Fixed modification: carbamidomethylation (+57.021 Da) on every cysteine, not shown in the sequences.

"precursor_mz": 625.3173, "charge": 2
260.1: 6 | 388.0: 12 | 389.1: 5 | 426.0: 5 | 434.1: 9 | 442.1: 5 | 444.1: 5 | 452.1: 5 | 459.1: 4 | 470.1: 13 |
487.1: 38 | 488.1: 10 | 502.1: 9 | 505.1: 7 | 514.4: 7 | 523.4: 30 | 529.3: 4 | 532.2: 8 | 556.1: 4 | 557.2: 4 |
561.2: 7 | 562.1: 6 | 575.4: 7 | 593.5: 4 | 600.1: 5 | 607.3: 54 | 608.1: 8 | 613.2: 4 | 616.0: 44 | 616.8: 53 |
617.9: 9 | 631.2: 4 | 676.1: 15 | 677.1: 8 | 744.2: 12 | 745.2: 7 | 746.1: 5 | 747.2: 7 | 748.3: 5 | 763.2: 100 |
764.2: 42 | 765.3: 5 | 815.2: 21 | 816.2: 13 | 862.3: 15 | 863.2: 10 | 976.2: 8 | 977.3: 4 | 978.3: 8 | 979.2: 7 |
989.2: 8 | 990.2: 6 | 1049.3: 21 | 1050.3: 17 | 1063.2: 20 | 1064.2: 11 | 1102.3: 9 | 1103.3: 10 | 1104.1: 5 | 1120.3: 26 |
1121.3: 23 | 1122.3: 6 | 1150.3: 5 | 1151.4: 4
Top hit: VSSNVSDSDVLK
Probability correct: 99%
Alternative assignments: none close
Formula: C51H88N14O22
Calculated monoisotopic mass: 1248.6198 Da
Precursor error: +0.2 ppm
Explained intensity: 46%
Cleavages seen: 8 of 11
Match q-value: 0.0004
Peak labels: 260.1 y2 | 561.2 y5 | 676.1 y6 | 763.2 y7 | 862.3 y8 | 976.2 y9 | 1063.2 y10 | 532.2 y10++ | 388.0 b4 | 487.1 b5 | 1103.3 b11 | 470.1 b5-NH3 | 556.1 b6-H2O | 459.1 a5 | 616.0 precursor-H2O++ | 488.1 b5 isotope | 677.1 y6 isotope | 764.2 y7 isotope | 863.2 y8 isotope | 977.3 y9 isotope | 1064.2 y10 isotope | 1104.1 b11 isotope

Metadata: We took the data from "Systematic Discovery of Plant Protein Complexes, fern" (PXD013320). Sample species: Ceratopteris richardii. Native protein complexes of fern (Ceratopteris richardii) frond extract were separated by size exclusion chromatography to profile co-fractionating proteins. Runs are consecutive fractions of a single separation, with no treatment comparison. The sample: run type: fraction series; material: frond extract; extract: native extract, size exclusion chromatography. enzyme=trypsin. Instrument: Orbitrap Fusion. MS2 resolution: low (0.5 m/z tolerance).